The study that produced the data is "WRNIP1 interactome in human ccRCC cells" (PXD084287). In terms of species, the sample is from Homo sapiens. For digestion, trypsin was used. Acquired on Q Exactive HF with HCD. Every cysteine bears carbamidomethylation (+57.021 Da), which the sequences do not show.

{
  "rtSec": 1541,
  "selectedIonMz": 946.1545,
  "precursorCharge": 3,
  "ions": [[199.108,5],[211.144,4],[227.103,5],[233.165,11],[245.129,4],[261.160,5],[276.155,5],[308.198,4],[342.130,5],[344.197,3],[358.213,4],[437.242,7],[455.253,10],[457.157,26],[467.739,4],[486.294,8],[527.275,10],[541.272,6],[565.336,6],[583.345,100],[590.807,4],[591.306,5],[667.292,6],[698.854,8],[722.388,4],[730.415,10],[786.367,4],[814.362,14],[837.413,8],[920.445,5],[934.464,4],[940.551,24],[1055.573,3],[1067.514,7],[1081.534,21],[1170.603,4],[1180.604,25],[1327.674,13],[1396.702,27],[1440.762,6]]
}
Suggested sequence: LFGFKEDPFVFIPEDDPLFPPIEK (confidence 0.99)
Modified residues: none | Chemical formula: C140H198N26O37 | Theoretical neutral mass: 2835.4411 Da | Cleavages seen: 15 of 23 | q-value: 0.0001 | Source protein: RNA cytosine C(5)-methyltransferase NSUN2 (NSUN2, Q08J23) | Protein positions: 512-535 | Organism: Homo sapiens
Labelled peaks: [(583.345, "y_5"), (1396.702, "y_12"), (457.157, "int PEDD"), (1180.604, "b_10"), (940.551, "y_8"), (1081.534, "b_9"), (1327.674, "b_11"), (233.165, "a_2"), (730.415, "y_6"), (698.854, "y_12²⁺"), (837.413, "b_7"), (486.294, "y_4"), (437.242, "int PPIE"), (541.272, "b_9²⁺"), (565.336, "y_5-H2O"), (667.292, "int PEDDPL"), (1440.762, "b_12"), (342.130, "int EDP"), (227.103, "int PE"), (199.108, "int PE-CO"), (261.160, "b_2"), (591.306, "b_10²⁺+i"), (276.155, "y_2"), (245.129, "int PF"), (590.807, "b_10²⁺"), (722.388, "b_6"), (211.144, "int IP"), (934.464, "b_8"), (308.198, "int PPI"), (358.213, "int FIP"), (467.739, "b_8²⁺"), (1170.603, "y_10"), (344.197, "int PFV"), (1055.573, "y_9")]